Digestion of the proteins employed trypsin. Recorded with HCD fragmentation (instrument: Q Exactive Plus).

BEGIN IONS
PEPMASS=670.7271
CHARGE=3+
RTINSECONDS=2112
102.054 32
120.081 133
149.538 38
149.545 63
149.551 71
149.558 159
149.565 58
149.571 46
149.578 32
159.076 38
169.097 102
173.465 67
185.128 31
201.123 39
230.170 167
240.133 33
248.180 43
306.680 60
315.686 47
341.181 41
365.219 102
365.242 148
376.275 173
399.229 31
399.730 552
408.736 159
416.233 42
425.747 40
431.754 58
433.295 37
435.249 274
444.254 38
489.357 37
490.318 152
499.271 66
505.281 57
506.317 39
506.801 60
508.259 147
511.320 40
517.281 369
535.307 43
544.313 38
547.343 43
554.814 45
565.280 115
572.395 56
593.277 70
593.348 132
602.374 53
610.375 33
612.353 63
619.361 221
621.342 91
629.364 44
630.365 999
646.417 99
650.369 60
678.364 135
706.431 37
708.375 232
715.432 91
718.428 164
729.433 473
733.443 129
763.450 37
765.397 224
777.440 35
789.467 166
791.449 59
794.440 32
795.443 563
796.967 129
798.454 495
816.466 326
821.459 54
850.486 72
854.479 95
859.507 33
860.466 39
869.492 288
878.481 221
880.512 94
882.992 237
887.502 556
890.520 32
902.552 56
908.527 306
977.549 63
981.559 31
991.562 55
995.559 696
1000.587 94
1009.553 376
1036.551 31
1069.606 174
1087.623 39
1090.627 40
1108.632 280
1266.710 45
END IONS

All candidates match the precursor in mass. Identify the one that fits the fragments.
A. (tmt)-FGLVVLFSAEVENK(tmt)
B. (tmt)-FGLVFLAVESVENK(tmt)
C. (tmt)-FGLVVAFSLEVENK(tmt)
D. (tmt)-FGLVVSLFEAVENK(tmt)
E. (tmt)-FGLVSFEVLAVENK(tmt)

E - (tmt)-FGLVSFEVLAVENK(tmt). The counts of b and y ions that match are 6 for A, 7 for B, 6 for C, 7 for D and 12 for E.

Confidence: very strong
Matched peaks:
ion	m/z
y1 +K(tmt)	376.28
y2 +N	490.32
y3 +E	619.36
y4 +V	718.43
y5 +A	789.47
y6 +L	902.55
b3 +(tmt)-FGL	547.34
b4 +V	646.42
b5 +S	733.44
b6 +F	880.51
b7 +E	1009.55
b8 +V	1108.63
y9-H2O 2+	630.37
b5-H2O	715.43
a7	981.56
Imm-E	102.05
Imm-F	120.08
cleaved tag	230.17